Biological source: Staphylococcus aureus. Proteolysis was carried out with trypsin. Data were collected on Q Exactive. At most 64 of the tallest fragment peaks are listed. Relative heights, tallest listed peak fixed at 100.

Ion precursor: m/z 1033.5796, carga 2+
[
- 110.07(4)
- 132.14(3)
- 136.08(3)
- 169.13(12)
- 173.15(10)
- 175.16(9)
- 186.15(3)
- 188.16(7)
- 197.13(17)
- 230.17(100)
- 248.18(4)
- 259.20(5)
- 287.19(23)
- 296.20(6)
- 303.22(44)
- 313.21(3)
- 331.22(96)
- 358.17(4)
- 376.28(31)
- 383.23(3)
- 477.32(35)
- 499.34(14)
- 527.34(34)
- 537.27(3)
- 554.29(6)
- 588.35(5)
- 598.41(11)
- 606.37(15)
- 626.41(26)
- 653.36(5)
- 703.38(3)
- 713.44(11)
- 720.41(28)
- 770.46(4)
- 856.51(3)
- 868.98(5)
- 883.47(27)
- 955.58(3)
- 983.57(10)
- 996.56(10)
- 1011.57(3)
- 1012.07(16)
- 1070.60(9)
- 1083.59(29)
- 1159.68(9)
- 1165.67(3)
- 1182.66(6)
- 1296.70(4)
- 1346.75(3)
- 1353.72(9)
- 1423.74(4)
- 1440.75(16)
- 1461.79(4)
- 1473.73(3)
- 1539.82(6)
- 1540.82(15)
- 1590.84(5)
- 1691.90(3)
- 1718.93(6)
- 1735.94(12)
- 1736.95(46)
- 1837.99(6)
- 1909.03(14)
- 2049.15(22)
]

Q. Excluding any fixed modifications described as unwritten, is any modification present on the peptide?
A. Reportable modification: yes; a TMT 6/10/11-plex tag on the N-terminus and a TMT 6/10/11-plex tag on K15.

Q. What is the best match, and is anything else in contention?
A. [TMT6plex]-TPVVSGNVSLYNETK[TMT6plex]
Probability: 0.99

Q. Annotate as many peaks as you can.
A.
- 376.28: y1 +K[TMT6plex]
- 477.32: y2 +T
- 606.37: y3 +E
- 720.41: y4 +N
- 883.47: y5 +Y
- 996.56: y6 +L
- 1083.59: y7 +S
- 1182.66: y8 +V
- 1296.70: y9 +N
- 1353.72: y10 +G
- 1440.75: y11 +S
- 1539.82: y12 +V
- 1735.94: y14 +PV
- 331.22: b1 +[TMT6plex]-T
- 527.34: b3 +PV
- 626.41: b4 +V
- 713.44: b5 +S
- 770.46: b6 +G
- 983.57: b8 +NV
- 1070.60: b9 +S
- 1346.75: b11 +LY
- 588.35: y3-18
- 703.38: y4-17
- 1165.67: b10-18
- 303.22: a1
- 499.34: a3
- 598.41: a4
- 169.13: int. PV-28
- 197.13: int. PV
- 296.20: int. PVV
- 358.17: int. VSGN
- 383.23: int. PVVS
- 554.29: int. PVVSGN
- 136.08: Imm-Y
- 230.17: cleaved tag

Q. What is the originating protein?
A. Phosphoribosylformylglycinamidine synthase subunit PurL (purL, P65900), residues 527 to 541.

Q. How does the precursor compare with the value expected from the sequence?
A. Expected m/z 1033.5803; deviation -0.7 ppm.

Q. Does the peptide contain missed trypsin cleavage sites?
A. None.

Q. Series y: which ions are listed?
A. y1, y2, y3, y4, y5, y6, y7, y8, y9, y10, y11, y12 and y14.